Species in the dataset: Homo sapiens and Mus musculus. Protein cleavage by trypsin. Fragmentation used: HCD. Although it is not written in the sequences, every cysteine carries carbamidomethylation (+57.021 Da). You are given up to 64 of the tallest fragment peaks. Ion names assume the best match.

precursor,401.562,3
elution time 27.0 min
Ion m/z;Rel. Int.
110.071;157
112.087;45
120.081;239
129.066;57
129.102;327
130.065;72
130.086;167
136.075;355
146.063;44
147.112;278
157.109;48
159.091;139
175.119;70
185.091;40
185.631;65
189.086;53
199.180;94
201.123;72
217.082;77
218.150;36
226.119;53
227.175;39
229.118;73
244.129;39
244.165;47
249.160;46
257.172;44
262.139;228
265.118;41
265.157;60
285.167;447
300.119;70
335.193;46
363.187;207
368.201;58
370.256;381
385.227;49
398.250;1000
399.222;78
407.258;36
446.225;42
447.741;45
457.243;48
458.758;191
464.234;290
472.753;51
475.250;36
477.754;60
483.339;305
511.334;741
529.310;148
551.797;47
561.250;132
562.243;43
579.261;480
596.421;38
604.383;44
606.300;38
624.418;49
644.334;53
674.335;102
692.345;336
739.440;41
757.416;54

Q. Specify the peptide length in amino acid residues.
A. Its length is 10 residues.

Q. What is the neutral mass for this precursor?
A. Evaluating 3 × (m/z − 1.00728) gives 1201.664 Da.

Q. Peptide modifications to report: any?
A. Modifications to report: none.

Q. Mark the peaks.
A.
147.112  y1
262.139  y2
363.187  y3
464.234  y4
579.261  y5
692.345  y6
285.167  b2
398.250  b3
511.334  b4
624.418  b5
739.440  b6
129.102  y1-H2O
130.086  y1-NH3
244.129  y2-H2O
446.225  y4-H2O
561.250  y5-H2O
674.335  y6-H2O
257.172  a2
370.256  a3
483.339  a4
596.421  a5
189.086  DT-CO internal
199.180  LL-CO internal
201.123  LD-CO internal
217.082  DT internal
227.175  LL internal
229.118  LD internal
112.087  R-NH3 immonium

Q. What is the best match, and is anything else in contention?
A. RQLLLDTTDK (99%)